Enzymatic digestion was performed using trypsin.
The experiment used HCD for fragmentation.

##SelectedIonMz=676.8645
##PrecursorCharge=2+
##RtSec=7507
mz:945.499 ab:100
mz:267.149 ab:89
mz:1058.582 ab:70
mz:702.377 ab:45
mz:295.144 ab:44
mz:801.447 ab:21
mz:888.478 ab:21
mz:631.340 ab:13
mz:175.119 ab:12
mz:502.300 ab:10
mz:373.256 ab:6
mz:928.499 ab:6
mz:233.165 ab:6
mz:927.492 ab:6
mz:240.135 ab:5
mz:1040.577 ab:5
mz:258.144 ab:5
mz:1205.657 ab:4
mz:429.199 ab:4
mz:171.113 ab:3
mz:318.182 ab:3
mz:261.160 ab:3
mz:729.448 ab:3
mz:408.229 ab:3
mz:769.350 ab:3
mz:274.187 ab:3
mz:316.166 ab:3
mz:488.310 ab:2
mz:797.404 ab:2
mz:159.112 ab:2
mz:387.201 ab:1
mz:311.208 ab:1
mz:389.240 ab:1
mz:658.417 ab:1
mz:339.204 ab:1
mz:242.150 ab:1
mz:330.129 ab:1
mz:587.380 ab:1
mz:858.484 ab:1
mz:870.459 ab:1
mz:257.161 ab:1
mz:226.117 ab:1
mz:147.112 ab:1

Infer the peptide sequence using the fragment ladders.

Precursor m/z 676.8645 at 2+ works out to 1351.714 Da neutral mass.

y ions, from the C-terminus, starting at water plus a proton (19.018):
y1 175.119: +156.101 = R
y2 274.187: +99.068 = V
y3 373.256: +99.069 = V
y4 502.300: +129.044 = E
y5 631.340: +129.040 = E
y6 702.377: +71.037 = A
y7 801.447: +99.070 = V
y8 888.478: +87.031 = S
y9 945.499: +57.021 = G
y10 1058.582: +113.083 = L/I
y11 1205.657: +147.075 = F
MH+ exceeds the last y ion by 147.06, corresponding to F

Take a proton (1.007) as the start and read the b series from the N-terminus:
b2 295.144: +294.137 = perhaps F + F
b3 408.229: +113.085 = L/I

The match is the peptide FFLGSVAEEVVR. Its calculated mass is 1351.714 Da. The steps do not tell L from I, so the letters chosen there are not shown by the ladders.

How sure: 99%
Ions assigned: y9 945.50; a2 267.15; y10 1058.58; y6 702.38; b2 295.14; y7 801.45; y8 888.48; y5 631.34; y1 175.12; y4 502.30; y3 373.26; y9-H2O M+1 928.50; internal-FL-CO 233.17; y9-H2O 927.49; internal-LGS-H2O 240.14; y10-H2O 1040.58; internal-LGS 258.14; y11 1205.66; internal-VAEE 429.20; internal-LG 171.11; internal-FLG 318.18; internal-FL 261.16; b3 408.23; y2 274.19; internal-AEE 330.13; y2-NH3 257.16